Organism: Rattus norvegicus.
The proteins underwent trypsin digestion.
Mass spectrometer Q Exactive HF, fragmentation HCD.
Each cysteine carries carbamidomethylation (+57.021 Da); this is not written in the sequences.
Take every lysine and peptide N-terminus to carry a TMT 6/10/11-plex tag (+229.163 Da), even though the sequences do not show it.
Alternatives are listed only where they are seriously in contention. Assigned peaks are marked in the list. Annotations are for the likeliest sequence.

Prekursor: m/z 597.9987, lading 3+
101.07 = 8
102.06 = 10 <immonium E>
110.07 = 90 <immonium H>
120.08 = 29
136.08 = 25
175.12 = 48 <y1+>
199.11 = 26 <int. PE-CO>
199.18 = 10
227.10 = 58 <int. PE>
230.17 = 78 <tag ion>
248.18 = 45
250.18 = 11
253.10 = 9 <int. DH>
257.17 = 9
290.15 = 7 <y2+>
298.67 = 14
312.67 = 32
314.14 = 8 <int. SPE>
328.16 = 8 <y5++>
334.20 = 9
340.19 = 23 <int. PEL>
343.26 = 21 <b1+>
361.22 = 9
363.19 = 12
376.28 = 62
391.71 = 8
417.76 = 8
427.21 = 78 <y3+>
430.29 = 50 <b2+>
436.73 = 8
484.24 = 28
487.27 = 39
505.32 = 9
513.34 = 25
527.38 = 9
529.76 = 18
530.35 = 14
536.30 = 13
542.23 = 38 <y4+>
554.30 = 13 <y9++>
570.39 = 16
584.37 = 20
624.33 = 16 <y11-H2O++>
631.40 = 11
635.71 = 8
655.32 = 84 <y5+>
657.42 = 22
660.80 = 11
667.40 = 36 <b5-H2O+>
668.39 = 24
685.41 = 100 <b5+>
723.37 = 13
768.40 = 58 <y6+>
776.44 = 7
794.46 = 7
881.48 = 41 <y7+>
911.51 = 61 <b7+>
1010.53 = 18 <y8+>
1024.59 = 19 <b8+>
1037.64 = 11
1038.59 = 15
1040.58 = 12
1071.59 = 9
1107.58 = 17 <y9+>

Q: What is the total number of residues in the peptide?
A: Length: 14 residues.

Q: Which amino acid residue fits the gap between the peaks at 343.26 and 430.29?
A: A residue mass of 87.03, that of serine (S), matches the observed gap of 87.03.

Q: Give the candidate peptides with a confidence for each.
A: LSPASPELILDHDR, firm, 99%

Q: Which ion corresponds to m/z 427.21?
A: Identity of m/z 427.21: y3+ - the last 3 residues (HDR), charge 1+.

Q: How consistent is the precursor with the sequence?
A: Using the theoretical m/z of 597.9983, one obtains an error of +0.7 ppm.

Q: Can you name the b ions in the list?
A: b1, b2, b5, b7 and b8.

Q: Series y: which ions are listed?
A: y1, y2, y3, y4, y5, y6, y7, y8 and y9.